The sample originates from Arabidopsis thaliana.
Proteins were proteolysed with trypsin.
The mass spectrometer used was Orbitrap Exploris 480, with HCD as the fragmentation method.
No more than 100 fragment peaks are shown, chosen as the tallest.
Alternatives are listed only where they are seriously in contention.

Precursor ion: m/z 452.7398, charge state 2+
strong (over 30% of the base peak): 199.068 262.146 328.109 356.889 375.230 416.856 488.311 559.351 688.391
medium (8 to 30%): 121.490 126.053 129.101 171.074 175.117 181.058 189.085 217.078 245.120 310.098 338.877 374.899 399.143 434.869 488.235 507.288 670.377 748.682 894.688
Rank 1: ESEAILSR [0.99]
Elemental formula: C37H65N11O15 | Calculated monoisotopic mass: 903.4662 Da | Matched intensity: 61% | Backbone bonds with an ion: 6 of 7 | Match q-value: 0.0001 | Observed mass: 903.465 Da | Residues whose order the peaks leave open: E1-S2
Explained peaks: {"y1": 175.117, "y2": 262.146, "y3": 375.230, "y4": 488.311, "y5": 559.351, "y6": 688.391, "b2": 217.078, "y2-NH3": 245.120, "y6-H2O": 670.377, "b2-H2O": 199.068, "b3-H2O": 328.109, "b4-H2O": 399.143, "a2": 189.085}